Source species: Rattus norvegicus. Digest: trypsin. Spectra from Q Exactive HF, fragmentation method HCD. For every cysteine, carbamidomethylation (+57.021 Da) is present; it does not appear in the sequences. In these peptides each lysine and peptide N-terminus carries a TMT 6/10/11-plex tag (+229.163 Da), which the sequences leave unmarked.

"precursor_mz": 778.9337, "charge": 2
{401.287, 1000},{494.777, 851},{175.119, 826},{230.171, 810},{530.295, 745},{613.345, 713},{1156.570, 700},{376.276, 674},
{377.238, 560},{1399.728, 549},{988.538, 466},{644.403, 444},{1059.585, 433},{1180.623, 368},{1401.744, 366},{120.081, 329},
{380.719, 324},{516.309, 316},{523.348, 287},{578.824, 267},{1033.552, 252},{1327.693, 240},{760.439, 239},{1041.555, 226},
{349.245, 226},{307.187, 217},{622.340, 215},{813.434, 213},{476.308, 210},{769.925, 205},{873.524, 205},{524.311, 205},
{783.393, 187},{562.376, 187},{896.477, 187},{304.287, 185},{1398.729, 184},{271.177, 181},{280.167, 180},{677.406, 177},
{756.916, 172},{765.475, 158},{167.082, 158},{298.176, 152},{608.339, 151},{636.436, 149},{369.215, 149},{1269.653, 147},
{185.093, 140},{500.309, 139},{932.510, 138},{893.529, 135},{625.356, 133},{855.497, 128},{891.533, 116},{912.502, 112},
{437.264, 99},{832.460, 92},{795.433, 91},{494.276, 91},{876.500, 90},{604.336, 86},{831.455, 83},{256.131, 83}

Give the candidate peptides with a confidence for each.
1. FFTTSVEDLLR (99%)

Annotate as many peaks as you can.
y3 at 401.287, y1 at 175.119, whole tag at 230.171, b8 at 1156.570, b1 at 377.238, y10 at 1180.623, imm F at 120.081, y4 at 516.309, y9 at 1033.552, b7 at 1041.555, a1 at 349.245, b5 at 813.434, p-H2O^2 at 769.925, b2 at 524.311, y2-NH3 at 271.177, b9 at 1269.653, y8 at 932.510, b3 at 625.356, b6 at 912.502, b5-H2O at 795.433, y7 at 831.455

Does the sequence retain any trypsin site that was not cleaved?
No missed sites.

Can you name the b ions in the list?
b1, b2, b3, b5, b6, b7, b8 and b9.

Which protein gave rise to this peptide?
Nesprin-2 (Syne2, A0A8I5ZNW6), residues 5702 to 5712.

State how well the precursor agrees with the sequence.
The error is +5.1 ppm, given a calculated m/z of 778.9297.